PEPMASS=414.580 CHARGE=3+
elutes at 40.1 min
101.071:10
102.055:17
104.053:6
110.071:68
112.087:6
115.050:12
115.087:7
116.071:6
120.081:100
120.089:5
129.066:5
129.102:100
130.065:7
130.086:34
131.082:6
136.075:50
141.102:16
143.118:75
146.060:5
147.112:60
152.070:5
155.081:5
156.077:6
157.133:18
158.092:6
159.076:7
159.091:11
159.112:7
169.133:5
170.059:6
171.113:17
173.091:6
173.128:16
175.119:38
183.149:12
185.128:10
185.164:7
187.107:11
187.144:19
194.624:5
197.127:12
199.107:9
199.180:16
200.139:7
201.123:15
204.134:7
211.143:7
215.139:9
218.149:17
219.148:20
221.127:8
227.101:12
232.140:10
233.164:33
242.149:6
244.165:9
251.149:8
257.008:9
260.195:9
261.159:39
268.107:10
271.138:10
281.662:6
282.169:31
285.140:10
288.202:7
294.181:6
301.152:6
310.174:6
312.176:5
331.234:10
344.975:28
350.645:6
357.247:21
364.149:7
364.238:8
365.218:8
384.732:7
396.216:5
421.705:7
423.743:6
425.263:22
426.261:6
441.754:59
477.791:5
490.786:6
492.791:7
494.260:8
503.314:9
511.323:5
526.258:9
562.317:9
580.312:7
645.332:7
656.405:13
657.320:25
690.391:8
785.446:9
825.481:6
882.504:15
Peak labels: 147.112 y1, 260.195 y2, 357.247 y3, 656.405 y5, 785.446 y6, 882.504 y7, 441.754 y7^2+, 261.159 b2, 129.102 y1-18, 130.086 y1-17, 233.164 a2, 526.258 int. PEGK(+114.04), 102.055 immonium E, 120.081 immonium F
Best candidate: IFVPEGK(+114.04)PLK
How sure: 99%
Modified residues: a diglycine remnant of ubiquitin on K7; Formula: C59H96N14O15; Monoisotopic mass: 1240.7180 Da; Cleavages seen: 7 of 9

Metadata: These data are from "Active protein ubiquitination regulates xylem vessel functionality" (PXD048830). This sample is of Arabidopsis thaliana origin. Sample details: material: seedling; treatment: dexamethasone (DEX); dose: 10 uM; time: 6 h; medium: Murashige and Skoog medium; extract: ubiquitin remnant (K-ε-GG) peptide immunoprecipitation. Protease: trypsin. The instrument in this experiment was Q Exactive Plus; ions were fragmented by HCD.